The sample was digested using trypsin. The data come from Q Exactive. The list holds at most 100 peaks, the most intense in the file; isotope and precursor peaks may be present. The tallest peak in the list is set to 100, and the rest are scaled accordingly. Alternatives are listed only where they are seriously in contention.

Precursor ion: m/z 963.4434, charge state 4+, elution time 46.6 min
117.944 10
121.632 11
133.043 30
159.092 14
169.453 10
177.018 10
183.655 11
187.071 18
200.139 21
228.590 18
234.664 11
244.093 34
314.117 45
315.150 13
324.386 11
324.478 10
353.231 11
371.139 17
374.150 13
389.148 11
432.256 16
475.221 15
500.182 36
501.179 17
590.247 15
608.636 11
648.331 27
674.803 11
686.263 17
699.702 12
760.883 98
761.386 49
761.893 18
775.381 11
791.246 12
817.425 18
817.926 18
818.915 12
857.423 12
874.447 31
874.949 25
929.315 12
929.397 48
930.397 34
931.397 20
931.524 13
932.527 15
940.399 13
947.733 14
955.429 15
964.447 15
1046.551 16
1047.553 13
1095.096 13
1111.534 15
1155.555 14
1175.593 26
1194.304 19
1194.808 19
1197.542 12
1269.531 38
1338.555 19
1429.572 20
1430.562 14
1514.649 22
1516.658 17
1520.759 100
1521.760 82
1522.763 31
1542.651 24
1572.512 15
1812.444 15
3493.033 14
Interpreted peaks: 432.256 is y3 +REK, 648.331 is y5 +TD, 931.524 is y8 +AVL, 1046.551 is y9 +D, 1175.593 is y10 +E, 1520.759 is y13 +PTF, 760.883 is y13^2, 817.425 is y14^2 +L, 874.447 is y15^2 +N, 1111.534 is y19^2, 314.117 is b3 +C[Pyro-carbamidomethyl]LG, 371.139 is b4 +G, 500.182 is b5 +E, 686.263 is b6 +W, 929.397 is b8 +SR, 1269.531 is b11 +PQD, 1429.572 is b12 +C[Carbamidomethyl], 1542.651 is b13 +I, 1514.649 is a13, 187.071 is int(GE), 244.093 is int(QD), 374.150 is int(NC[Carbamidomethyl]V), 389.148 is int(DC[Carbamidomethyl]I), 475.221 is int(PTFE), 501.179 is int(PQDC[Carbamidomethyl]), 590.247 is int(PTFED), 133.043 is immonium C(cam), 159.092 is immonium W, 761.386 is y13^2 13C, 761.893 is y13^2 13C2, 817.926 is y14^2 13C, 874.949 is y15^2 13C, 930.397 is b8 13C, 931.397 is b8 13C2, 932.527 is y8 13C, 1047.553 is y9 13C, 1521.760 is y13 13C, 1522.763 is y13 13C2
Candidate: C[Pyro-carbamidomethyl]LGGEWSRPQDC[Carbamidomethyl]ISTNC[Carbamidomethyl]VNLPTFEDAVLTDREK
How sure: 0.70
Alternatives: other (0.30)